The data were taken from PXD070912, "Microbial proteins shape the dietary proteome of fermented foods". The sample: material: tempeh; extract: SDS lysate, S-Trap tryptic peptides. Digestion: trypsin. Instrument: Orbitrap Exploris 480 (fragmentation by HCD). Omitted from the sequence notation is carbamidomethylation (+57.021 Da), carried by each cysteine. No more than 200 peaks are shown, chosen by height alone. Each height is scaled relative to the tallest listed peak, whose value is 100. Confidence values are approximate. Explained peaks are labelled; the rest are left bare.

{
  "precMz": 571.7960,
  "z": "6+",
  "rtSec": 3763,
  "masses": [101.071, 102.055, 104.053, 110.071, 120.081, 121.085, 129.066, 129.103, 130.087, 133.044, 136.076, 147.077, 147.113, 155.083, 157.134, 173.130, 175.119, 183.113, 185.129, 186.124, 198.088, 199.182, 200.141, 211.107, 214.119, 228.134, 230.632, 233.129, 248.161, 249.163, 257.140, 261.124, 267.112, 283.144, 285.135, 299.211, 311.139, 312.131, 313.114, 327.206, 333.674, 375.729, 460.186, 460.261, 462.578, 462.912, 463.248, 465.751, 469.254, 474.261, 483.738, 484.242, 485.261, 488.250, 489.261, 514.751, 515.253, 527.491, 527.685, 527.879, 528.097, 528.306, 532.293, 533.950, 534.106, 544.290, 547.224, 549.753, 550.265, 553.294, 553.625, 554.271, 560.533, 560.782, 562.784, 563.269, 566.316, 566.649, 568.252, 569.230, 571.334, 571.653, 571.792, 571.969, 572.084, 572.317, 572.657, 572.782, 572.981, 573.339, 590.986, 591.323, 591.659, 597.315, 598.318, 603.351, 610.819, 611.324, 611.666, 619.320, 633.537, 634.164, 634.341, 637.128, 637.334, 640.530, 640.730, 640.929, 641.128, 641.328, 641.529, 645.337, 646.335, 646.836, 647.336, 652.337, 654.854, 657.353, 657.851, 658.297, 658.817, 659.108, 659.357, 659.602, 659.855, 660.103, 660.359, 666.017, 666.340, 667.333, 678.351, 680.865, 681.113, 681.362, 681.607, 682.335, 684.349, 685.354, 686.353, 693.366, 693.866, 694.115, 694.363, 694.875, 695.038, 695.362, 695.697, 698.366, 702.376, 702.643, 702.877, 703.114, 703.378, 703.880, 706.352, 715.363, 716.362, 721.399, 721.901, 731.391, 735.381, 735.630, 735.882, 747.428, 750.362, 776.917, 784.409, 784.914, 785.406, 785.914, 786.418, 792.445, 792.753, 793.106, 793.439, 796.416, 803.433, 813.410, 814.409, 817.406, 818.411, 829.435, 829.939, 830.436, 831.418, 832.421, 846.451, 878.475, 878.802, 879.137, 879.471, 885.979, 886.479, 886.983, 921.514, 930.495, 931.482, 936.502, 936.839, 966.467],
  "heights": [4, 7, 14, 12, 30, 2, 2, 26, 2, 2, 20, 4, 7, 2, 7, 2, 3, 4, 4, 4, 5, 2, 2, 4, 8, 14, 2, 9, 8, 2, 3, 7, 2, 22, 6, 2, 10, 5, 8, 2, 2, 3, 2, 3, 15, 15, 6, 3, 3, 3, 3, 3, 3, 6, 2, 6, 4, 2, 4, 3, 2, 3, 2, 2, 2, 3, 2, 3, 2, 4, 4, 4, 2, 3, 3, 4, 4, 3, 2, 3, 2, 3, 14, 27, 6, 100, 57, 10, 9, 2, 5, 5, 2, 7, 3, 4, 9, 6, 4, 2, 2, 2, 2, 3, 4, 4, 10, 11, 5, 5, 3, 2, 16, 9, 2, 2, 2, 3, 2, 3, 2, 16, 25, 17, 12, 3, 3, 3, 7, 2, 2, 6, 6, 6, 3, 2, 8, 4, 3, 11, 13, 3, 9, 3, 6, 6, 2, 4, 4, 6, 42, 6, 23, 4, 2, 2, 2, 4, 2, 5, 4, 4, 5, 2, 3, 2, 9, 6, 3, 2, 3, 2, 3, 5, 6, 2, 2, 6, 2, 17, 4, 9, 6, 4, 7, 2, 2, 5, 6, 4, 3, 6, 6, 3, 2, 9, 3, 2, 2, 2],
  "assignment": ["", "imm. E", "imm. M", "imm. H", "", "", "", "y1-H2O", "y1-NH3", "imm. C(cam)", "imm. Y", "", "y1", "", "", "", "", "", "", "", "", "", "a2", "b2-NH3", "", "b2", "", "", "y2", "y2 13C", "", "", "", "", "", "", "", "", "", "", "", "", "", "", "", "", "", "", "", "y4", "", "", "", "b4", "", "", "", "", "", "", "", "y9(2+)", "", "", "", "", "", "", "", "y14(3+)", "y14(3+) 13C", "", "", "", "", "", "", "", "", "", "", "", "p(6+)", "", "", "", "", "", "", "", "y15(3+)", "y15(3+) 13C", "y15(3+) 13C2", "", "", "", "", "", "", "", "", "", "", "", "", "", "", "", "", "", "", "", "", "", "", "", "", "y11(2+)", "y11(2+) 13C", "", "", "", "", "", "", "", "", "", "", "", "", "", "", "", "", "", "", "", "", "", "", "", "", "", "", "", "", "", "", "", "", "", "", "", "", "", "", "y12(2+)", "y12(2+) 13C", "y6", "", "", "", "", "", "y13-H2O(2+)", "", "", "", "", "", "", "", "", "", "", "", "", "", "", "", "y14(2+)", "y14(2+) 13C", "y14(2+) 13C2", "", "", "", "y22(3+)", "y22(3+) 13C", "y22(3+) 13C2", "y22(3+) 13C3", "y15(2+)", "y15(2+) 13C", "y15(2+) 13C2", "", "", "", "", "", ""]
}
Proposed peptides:
* INPYMSSPCHIELILSEKEEPVKKEPETK, 90%
Mods: only the fixed ones | Molecular formula: C151H245N37O49S2 | Precursor mass error: +1.9 ppm | Explained intensity: 19% | Backbone bonds with an ion: 12 of 28 | Neutral mass: 3424.732 Da